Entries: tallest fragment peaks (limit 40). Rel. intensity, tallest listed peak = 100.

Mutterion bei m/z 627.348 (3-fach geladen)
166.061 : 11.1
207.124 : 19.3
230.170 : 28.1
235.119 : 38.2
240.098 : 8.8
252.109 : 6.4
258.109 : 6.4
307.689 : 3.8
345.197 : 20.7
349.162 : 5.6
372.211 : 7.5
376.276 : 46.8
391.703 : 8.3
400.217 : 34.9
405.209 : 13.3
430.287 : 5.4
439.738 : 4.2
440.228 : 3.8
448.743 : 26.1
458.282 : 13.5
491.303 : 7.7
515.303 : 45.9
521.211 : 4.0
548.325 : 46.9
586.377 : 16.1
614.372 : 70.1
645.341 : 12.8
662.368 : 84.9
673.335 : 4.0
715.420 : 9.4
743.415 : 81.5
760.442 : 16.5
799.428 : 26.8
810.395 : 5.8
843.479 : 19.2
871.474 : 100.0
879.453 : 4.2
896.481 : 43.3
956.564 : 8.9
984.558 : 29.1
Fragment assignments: 376.28 (y1 +K(+229.16)) | 491.30 (y2 +D) | 548.33 (y3 +G) | 662.37 (y4 +N) | 799.43 (y5 +H) | 400.22 (y5^2) | 896.48 (y6 +P) | 448.74 (y6^2) | 345.20 (b1 +(+229.16)-D) | 458.28 (b2 +I) | 515.30 (b3 +G) | 614.37 (b4 +V) | 743.42 (b5 +E) | 871.47 (b6 +Q) | 984.56 (b7 +L) | 645.34 (y4-17) | 391.70 (y5-17^2) | 879.45 (y6-17) | 439.74 (y6-18^2) | 440.23 (y6-17^2) | 430.29 (a2) | 586.38 (a4) | 715.42 (a5) | 843.48 (a6) | 956.56 (a7) | 207.12 (PH-28 internal) | 235.12 (PH internal) | 240.10 (EQ-18 internal) | 252.11 (HN internal) | 258.11 (EQ internal) | 349.16 (PHN internal) | 521.21 (PHNGD internal) | 230.17 (whole tag)
Rank 1: (+229.16)-DIGVEQLPHNGDK(+229.16)
Confidence in the match: high, 99%
Monoisotopic mass: 1879.0205 Da | Explained intensity: 93% | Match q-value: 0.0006 | Source protein: Carnosine dipeptidase 2, isoform A (Cndp2, Q8MT58) | Residues: 294-306 | Precursor neutral mass: 1879.022 Da | Order not fixed by the main ion series: none

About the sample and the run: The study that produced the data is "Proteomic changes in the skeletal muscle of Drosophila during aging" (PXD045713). The origin of the sample is Drosophila melanogaster. The sample: run type: fraction series; strain: w1118; material: thorax (skeletal muscle), male; mixed conditions: age 1 week and 8 weeks; fraction: 7. Proteolysis: trypsin. Fragmentation: HCD; instrument: Orbitrap Fusion.